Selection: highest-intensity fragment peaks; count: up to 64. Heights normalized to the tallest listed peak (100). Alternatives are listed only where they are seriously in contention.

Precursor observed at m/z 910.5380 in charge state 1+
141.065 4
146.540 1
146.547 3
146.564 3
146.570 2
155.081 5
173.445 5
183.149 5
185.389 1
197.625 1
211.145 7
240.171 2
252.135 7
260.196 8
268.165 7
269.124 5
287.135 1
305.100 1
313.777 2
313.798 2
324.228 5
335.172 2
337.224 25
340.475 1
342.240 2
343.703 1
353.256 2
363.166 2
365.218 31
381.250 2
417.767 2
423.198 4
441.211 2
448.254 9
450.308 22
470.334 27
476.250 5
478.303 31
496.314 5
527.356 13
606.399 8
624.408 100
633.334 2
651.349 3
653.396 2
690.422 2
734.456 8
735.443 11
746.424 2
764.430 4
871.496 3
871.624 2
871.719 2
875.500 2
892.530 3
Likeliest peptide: GTQPGPLLK
Confidence in the match: 99%
Next best: nothing close
Modified residues: none | Elemental formula: C41H71N11O12 | Calculated monoisotopic mass: 909.5284 Da | Precursor mass error: +2.6 ppm | Cleavages seen: 5 of 8 | Species: Homo sapiens | Neutral mass: 909.531 Da
Fragment assignments: 260.196 is y2; 470.334 is y4; 527.356 is y5; 624.408 is y6; 287.135 is b3; 441.211 is b5; 651.349 is b7; 764.430 is b8; 735.443 is y7-NH3; 423.198 is b5-H2O; 633.334 is b7-H2O; 746.424 is b8-H2O; 892.530 is precursor-H2O; 155.081 is internal PG; 183.149 is internal PL-CO; 211.145 is internal PL; 252.135 is internal PGP; 268.165 is internal GPL; 324.228 is internal PLL; 365.218 is internal PGPL; 381.250 is internal GPLL; 478.303 is internal PGPLL

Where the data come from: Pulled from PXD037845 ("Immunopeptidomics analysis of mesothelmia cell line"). Species of origin: Homo sapiens. The peptides went into the measurement without being digested by a protease. Spectra from Orbitrap Fusion.